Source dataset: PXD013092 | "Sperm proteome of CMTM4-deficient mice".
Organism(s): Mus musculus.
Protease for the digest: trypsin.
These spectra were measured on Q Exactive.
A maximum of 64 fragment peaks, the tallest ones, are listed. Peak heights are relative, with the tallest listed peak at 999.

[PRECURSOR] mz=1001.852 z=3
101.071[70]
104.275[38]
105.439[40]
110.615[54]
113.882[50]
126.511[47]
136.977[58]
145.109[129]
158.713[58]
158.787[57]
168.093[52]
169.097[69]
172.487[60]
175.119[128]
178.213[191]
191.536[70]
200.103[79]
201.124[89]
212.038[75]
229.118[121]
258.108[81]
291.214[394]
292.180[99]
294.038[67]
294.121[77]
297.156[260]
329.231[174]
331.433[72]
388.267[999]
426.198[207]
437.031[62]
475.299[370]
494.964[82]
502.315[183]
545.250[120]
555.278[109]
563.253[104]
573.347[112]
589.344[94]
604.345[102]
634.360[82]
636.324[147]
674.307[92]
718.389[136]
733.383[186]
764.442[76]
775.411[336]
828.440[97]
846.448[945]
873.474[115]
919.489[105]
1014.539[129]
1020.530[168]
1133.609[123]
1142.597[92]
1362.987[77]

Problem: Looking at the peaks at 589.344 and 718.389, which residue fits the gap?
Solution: The two peaks differ by 129.045; this matches glutamate (E), residue mass 129.043.

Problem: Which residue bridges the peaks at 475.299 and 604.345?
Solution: Gap 129.046: glutamate (E), residue mass 129.043.

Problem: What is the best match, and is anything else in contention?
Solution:
  [+144.1021]-FPLSEGAPAQEATVEAQLTSVEESPK[+144.1021] (confident)

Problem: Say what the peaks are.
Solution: 291.214 = y_1, 388.267 = y_2, 475.299 = y_3, 604.345 = y_4, 733.383 = y_5, 919.489 = y_7, 1020.530 = y_8, 1133.609 = y_9, 292.180 = b_1, 502.315 = b_3, 589.344 = b_4, 718.389 = b_5, 775.411 = b_6, 846.448 = b_7, 1014.539 = b_9, 1142.597 = b_10, 828.440 = b_7-H2O, 169.097 = int. AP, 200.103 = int. AQ, 201.124 = int. LS, 229.118 = int. VE, 258.108 = int. QE, 297.156 = int. PAQ, 426.198 = int. PAQE, 555.278 = int. PLSEGA, 101.071 = imm(Q), 145.109 = whole tag

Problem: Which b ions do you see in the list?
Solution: b1, b3, b4, b5, b6, b7, b9 and b10.

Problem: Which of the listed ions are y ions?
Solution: y1, y2, y3, y4, y5, y7, y8 and y9.

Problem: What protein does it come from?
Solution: Fibrous sheath CABYR-binding protein (Fscb, A1EGX6), residues 930 to 955.

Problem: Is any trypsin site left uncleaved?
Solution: No missed sites.